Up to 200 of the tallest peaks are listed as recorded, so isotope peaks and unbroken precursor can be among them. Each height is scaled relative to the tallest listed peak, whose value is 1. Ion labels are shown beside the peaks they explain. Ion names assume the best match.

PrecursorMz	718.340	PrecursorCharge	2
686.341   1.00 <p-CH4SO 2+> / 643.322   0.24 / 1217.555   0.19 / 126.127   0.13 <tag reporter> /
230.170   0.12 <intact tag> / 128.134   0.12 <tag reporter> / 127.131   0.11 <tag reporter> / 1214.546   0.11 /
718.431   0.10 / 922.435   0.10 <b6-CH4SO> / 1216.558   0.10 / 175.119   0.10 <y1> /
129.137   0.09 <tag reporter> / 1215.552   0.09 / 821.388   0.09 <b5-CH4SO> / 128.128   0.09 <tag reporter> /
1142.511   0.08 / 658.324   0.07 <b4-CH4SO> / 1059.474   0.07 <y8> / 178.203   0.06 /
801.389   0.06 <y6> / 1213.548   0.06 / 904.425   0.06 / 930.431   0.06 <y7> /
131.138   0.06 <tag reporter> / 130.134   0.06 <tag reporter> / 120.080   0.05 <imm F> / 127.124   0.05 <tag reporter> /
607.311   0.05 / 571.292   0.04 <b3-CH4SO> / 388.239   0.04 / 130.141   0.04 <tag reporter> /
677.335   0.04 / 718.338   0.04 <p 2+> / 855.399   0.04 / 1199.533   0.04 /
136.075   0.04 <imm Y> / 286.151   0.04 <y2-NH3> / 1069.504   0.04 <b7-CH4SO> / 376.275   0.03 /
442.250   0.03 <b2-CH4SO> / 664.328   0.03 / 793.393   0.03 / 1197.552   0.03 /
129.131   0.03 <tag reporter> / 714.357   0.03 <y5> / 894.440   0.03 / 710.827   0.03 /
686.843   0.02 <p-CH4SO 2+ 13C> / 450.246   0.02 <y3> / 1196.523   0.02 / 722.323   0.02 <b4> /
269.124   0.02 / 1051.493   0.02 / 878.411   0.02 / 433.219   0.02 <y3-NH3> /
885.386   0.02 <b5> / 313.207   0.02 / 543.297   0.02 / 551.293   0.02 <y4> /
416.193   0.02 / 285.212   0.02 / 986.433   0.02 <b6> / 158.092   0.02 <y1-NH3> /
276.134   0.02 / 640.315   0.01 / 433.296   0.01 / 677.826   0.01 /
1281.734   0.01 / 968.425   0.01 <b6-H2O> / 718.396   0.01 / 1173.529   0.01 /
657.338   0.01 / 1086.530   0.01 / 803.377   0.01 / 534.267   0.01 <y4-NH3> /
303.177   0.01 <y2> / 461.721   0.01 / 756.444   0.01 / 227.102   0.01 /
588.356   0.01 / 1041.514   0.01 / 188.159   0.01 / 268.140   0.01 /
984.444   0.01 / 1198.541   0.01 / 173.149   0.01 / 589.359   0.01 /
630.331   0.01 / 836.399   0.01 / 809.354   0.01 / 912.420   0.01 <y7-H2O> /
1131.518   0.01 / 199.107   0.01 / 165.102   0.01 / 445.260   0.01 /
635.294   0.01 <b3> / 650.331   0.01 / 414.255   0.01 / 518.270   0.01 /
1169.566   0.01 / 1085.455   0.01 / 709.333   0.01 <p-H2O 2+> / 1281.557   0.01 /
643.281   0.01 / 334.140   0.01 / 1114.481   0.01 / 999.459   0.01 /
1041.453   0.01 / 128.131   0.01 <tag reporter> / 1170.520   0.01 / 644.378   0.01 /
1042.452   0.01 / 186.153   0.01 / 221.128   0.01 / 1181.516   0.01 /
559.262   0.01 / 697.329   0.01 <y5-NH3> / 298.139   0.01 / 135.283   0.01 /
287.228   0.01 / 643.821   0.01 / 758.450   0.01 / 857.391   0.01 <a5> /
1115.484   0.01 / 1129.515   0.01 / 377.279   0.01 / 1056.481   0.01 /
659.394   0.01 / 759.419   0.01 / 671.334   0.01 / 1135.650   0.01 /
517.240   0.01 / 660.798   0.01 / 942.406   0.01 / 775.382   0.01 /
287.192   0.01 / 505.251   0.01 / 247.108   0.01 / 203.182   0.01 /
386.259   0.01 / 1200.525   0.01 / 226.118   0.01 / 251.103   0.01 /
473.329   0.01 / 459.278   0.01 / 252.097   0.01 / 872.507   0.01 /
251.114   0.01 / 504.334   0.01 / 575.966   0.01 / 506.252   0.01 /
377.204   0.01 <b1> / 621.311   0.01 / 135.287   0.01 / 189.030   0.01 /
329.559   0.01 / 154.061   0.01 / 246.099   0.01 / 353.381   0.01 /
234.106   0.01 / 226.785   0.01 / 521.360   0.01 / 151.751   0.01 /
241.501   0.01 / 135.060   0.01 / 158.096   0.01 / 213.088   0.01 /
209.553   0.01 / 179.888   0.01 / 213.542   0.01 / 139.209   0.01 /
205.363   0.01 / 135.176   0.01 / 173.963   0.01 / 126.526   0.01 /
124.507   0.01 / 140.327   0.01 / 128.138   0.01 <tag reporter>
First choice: [TMT6plex]-M[Oxidation]EESYTFQR [99%]
Chemical formula: C59[13C]4H95N14[15N]O21S
Theoretical neutral mass: 1434.6652 Da
Source protein: Protein mono-ADP-ribosyltransferase PARP9 (Parp9, Q8CAS9)
Protein positions: 644-652
Protein's organism: Mus musculus
Precursor neutral mass: 1434.665 Da
Order not shown by the fragments: none

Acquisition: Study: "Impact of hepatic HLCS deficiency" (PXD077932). Sample from Mus musculus. Sample conditions: run type: fraction series; material: liver; genotype: Hlcs floxed; time: 24 h fasted; tmt mix: eGFP-injected control and iCre-injected Hlcs liver knockout; fraction: 6. The digestion used trypsin. For these measurements the instrument was Orbitrap Fusion Lumos and fragmentation was done by HCD.